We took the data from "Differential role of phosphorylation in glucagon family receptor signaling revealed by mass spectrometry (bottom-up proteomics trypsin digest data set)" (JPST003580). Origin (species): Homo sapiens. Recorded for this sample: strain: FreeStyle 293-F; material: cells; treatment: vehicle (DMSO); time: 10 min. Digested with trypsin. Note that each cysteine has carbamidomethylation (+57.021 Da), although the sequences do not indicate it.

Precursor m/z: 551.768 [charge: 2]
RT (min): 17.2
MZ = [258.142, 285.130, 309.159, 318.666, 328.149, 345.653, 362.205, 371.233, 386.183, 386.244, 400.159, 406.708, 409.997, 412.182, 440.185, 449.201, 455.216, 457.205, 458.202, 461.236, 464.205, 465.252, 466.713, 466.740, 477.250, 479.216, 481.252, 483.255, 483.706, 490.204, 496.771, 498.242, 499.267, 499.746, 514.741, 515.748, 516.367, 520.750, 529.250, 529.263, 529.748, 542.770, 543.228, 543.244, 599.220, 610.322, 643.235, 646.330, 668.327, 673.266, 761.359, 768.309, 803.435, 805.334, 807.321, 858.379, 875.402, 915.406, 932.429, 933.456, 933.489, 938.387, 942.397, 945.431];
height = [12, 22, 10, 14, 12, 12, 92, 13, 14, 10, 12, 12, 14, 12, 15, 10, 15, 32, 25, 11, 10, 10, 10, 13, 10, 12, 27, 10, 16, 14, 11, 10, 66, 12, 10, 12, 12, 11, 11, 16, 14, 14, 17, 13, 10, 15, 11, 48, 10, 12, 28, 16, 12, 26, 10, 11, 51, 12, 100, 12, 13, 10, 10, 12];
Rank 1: no peptide assigned
Observed mass: 1101.521 Da